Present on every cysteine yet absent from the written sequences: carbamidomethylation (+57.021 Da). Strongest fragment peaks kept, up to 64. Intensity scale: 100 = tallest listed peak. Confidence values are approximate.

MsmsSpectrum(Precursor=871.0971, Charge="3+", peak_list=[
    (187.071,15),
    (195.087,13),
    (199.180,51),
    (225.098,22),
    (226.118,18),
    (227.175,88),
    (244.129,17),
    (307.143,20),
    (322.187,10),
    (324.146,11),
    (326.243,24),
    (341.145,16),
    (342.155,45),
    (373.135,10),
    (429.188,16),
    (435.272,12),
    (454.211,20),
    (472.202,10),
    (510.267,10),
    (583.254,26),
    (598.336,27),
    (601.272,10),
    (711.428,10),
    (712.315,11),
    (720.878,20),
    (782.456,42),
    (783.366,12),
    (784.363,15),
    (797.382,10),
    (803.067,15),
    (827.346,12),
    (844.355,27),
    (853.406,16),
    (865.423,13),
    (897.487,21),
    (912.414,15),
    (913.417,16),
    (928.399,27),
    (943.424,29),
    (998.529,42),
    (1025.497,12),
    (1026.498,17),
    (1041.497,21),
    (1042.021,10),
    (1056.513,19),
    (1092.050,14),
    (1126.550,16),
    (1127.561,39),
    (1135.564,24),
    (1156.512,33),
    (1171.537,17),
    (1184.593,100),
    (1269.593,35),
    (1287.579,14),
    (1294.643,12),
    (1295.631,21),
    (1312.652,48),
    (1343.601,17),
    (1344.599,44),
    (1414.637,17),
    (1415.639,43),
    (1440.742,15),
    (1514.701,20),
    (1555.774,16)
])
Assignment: FGHSSAQEVLDKQGETDAIYLFR
Confidence in the match: 0.99
Mods: none; Precursor error: -0.7 ppm; Share of listed intensity explained: 49%; Backbone bonds with an ion: 16 of 22; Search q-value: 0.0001; Order not fixed by the main ion series: F1-G2, S5-E8, A18-I19, F22-R23
Fragment assignments:
322.19	y2
435.27	y3
598.34	y4
782.46	y6
897.49	y7
998.53	y8
1127.56	y9
1184.59	y10
1312.65	y11
1440.74	y12
720.88	y12²⁺
1555.77	y13
1092.05	y19²⁺
1135.56	y20²⁺
803.07	y21³⁺
342.16	b3
429.19	b4
844.36	b8
943.42	b9
1056.51	b10
1171.54	b11
1294.64	y11-H2O
1295.63	y11-NH3
324.15	b3-H2O
865.42	prec-NH3³⁺
187.07	internal GE
195.09	internal GH
225.10	internal HS
244.13	internal DK

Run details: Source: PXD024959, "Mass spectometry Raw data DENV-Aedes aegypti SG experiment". Organisms in this study: Aedes aegypti and Dengue virus. Enzyme used for proteolysis: trypsin.